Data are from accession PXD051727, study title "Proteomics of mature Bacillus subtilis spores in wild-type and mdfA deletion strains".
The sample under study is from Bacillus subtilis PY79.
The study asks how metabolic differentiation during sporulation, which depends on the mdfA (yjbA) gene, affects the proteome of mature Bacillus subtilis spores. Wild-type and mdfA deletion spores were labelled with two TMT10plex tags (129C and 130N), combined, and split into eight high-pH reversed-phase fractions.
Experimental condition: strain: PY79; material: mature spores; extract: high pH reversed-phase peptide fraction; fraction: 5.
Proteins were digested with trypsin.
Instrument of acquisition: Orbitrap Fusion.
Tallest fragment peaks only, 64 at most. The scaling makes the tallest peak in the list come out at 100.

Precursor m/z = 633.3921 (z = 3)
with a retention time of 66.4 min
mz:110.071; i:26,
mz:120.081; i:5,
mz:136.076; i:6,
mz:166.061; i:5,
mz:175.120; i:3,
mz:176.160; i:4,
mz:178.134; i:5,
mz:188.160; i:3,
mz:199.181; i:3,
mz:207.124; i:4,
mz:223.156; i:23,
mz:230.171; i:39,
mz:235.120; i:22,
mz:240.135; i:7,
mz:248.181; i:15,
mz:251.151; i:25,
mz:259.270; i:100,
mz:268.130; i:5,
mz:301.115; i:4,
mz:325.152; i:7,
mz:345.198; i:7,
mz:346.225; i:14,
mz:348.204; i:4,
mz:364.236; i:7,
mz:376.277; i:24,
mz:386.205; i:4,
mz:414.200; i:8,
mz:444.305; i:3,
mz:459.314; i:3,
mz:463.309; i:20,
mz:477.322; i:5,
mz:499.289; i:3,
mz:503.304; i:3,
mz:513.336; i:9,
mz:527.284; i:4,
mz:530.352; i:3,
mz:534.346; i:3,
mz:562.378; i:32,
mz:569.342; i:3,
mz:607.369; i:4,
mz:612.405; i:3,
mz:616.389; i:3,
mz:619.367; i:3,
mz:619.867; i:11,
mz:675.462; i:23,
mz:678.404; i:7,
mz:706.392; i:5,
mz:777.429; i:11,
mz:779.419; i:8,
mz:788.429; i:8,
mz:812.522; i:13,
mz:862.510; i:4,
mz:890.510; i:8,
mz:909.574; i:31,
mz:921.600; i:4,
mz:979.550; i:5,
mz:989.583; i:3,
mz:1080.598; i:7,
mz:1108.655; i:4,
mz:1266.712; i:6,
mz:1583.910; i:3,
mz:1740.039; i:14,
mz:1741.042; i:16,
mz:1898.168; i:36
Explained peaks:
| m/z | ion |
|---|---|
| 376.277 | y_1 +K[+229.1629] |
| 463.309 | y_2 +S |
| 562.378 | y_3 +V |
| 675.462 | y_4 +I |
| 812.522 | y_5 +H |
| 909.574 | y_6 +P |
| 251.151 | b_2 +HL |
| 364.236 | b_3 +I |
| 477.322 | b_4 +I |
| 534.346 | b_5 +G |
| 706.392 | b_7 +GD |
| 777.429 | b_8 +A |
| 890.510 | b_9 +L |
| 989.583 | b_10 +V |
| 346.225 | b_3-H2O |
| 459.314 | b_4-H2O |
| 223.156 | a_2 |
| 301.115 | int. GGDA |
| 348.204 | int. PHI |
| 110.071 | imm H |
| 230.171 | intact tag |
Best candidate: HLIIGGDALVPHIVSK[+229.1629] (confidence 0.90)
PTMs: a TMT 6/10/11-plex tag on K16; Calculated mass: 1897.1352 Da; Bonds covered: 13 of 15; Protein: Surfactin synthase subunit 2 (srfAB, Q04747); Protein positions: 723-738; Measured neutral mass: 1897.154 Da